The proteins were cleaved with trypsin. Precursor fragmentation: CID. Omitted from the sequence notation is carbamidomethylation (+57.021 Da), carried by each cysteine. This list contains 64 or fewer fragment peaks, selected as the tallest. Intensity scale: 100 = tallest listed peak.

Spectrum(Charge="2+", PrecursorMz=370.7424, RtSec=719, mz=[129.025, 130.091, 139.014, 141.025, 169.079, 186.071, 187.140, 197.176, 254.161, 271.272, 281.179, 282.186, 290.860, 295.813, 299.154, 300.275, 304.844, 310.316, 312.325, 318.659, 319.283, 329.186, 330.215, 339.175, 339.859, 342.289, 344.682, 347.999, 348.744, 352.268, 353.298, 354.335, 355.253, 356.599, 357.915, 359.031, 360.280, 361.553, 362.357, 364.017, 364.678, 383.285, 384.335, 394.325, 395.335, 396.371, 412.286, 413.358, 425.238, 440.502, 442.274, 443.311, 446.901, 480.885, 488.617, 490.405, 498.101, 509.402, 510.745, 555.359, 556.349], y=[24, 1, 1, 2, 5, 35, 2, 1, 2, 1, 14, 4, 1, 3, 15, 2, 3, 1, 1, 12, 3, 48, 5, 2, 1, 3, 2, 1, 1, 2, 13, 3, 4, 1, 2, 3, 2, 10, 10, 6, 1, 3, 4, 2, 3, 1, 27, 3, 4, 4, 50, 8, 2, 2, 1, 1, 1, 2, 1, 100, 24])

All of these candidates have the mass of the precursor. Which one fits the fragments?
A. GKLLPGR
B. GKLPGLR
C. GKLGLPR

Best fit: A

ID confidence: 0.95
Peak labels: 329.186: y3 | 442.274: y4 | 555.359: y5 | 412.286: b4 | 425.238: y4-NH3 | 282.186: b3-NH3